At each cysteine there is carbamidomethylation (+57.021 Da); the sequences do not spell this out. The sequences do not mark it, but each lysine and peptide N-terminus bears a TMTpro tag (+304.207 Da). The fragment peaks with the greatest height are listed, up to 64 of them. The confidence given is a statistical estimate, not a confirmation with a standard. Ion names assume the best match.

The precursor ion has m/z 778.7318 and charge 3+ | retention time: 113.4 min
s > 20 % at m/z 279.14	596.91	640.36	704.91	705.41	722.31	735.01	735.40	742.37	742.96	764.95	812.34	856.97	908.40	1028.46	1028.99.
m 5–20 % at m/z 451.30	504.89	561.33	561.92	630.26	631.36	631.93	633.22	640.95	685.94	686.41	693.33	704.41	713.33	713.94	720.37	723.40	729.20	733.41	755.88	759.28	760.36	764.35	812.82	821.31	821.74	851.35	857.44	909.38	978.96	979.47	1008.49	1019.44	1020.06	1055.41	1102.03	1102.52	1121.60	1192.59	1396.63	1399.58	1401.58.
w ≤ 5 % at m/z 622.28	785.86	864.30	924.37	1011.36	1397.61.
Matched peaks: y2 = 279.14; y5 = 622.28; y6 = 693.33; y7 = 764.35; y8 = 851.35; y9 = 908.40; y10 = 1055.41; b7 = 1008.49; b7++ = 504.89; b8 = 1121.60; b8++ = 561.33; b9 = 1192.59; b9++ = 596.91; b10++ = 640.36; b11++ = 713.94; b12++ = 742.37; b13++ = 785.86; b14++ = 821.74; b15++ = 856.97; b17++ = 978.96; b18++ = 1028.99; b19++ = 1102.03; b10-H2O++ = 631.36; b11-H2O++ = 704.91; b12-H2O++ = 733.41; b14-H2O++ = 812.34; b18-H2O++ = 1019.44
Top candidate: EFAAGEVLASFGSAADEVFL (probable)
Calculated mass: 2333.1752 Da | Error: -0.7 ppm | Share of listed intensity explained: 54% | Bond coverage: 12 of 19 | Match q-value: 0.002 | Species: Streptomyces formicae | Observed mass: 2333.174 Da

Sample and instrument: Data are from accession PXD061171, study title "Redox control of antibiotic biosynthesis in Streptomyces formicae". Derived from Streptomyces formicae. enzyme=trypsin. Spectra were acquired by CID fragmentation; the instrument was Orbitrap Eclipse. MS2 resolution: low (0.5 m/z tolerance).